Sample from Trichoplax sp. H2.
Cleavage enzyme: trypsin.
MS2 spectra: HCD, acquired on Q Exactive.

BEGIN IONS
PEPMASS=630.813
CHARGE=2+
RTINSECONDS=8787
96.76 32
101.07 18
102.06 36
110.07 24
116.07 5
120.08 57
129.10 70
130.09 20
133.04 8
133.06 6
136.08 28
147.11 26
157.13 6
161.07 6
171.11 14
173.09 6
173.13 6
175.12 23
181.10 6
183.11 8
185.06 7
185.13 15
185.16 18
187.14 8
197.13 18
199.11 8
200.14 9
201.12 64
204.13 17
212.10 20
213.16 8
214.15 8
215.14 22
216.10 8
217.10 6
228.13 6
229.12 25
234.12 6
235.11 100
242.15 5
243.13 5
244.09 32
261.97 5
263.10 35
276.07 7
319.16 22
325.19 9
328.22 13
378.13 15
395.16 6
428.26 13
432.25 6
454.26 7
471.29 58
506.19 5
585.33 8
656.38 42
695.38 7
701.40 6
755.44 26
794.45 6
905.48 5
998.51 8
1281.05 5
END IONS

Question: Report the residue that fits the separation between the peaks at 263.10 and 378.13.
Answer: The residue mass of aspartate (D) is 115.03, which matches the gap of 115.03.

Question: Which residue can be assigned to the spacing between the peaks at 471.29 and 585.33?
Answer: gap=114.04; residue=asparagine (N); residue mass=114.04

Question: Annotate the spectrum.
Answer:
Q immonium	101.07
F immonium	120.08
y1-H2O	129.10
y1-NH3	130.09
y1	147.11
a2	235.11
b2	263.10
int(PNL)	325.19
b3	378.13
y4-NH3	454.26
y4	471.29
b4	506.19
y5	585.33
y6	656.38
y7	755.44
y9	998.51

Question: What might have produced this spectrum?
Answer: DFDQVANPNLK
How sure: 99%

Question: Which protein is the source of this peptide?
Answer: Nucleoporin Nup133/Nup155-like N-terminal domain-containing protein (TRIADDRAFT_29198, B3S4Y7, Trichoplax adhaerens), residues 455 to 465.

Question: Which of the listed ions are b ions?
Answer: b2, b3 and b4.

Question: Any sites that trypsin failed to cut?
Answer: The peptide contains none.